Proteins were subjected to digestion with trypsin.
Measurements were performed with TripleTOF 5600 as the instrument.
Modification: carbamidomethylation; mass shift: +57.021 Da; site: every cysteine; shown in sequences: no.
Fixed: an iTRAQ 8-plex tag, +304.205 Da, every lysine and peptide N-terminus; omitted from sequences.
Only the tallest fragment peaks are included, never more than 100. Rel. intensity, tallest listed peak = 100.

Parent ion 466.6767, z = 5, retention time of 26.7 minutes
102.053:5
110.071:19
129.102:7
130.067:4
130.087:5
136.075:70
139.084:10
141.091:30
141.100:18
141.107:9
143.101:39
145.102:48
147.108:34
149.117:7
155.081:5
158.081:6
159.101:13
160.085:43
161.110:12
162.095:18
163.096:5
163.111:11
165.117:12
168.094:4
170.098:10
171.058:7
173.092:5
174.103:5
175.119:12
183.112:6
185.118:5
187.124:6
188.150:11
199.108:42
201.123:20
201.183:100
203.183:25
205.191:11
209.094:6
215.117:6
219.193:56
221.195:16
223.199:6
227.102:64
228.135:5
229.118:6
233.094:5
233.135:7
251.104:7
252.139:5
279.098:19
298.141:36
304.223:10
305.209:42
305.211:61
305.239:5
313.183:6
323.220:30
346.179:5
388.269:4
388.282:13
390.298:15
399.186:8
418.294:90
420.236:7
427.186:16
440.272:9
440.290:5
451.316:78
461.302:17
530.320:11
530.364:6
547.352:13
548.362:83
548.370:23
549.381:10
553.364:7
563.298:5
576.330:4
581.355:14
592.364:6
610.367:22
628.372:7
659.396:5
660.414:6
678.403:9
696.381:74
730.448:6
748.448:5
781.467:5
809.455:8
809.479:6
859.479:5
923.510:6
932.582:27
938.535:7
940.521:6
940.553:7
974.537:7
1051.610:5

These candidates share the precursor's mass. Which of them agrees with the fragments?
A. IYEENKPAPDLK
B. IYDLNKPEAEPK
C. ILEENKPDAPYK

The answer is B, IYDLNKPEAEPK. How many b and y ions match? 3 for A, 10 for B and 3 for C.

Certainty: confident, 99%
Annotated peaks: 102.053 E immonium; 136.075 Y immonium; 298.141 internal-PEA; 305.211 cleaved tag; 390.298 a1+; 418.294 b1+; 451.316 y1+; 548.370 y2+; 553.364 a2+; 581.355 b2+; 659.396 y3-H2O+; 678.403 b6++; 696.381 b3+; 730.448 y4-H2O+; 748.448 y4+; 781.467 a4+; 809.479 b4+; 859.479 y5-H2O+; 923.510 b5+; 974.537 y6+